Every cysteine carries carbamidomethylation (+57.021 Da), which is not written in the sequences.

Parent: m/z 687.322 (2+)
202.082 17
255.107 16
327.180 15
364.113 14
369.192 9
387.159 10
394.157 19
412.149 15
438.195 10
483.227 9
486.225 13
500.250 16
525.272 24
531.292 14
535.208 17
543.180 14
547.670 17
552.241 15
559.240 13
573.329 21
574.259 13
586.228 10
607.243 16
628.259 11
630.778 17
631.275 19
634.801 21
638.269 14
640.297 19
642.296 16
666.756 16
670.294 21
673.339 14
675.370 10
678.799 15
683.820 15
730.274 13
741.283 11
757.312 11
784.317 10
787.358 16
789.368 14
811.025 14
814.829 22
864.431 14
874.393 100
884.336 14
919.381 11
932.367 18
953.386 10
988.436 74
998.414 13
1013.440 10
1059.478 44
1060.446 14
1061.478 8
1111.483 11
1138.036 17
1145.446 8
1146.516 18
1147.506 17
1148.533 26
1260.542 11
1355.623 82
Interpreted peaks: {"525.272": "y4", "640.297": "y5", "787.358": "y6", "874.393": "y7", "988.436": "y8", "1059.478": "y9", "1146.516": "y10", "1260.542": "y11", "630.778": "y11(2+)", "500.250": "b5", "483.227": "b5-NH3", "678.799": "precursor-NH3(2+)", "631.275": "y11(2+) M+1"}
Peptide: INSANSFDYNTK
Certainty: almost certain, 99%
Chemical formula: C59H88N16O22
Theoretical neutral mass: 1372.6259 Da
Matched intensity: 33%
Cleavages seen: 8 of 11
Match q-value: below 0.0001
Order taken from the database: Y9-K12

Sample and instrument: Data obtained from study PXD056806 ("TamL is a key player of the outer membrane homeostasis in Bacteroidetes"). The sample material stems from Flavobacterium johnsoniae. The sample: medium: CYE medium. enzyme=trypsin. Run on timsTOF Pro.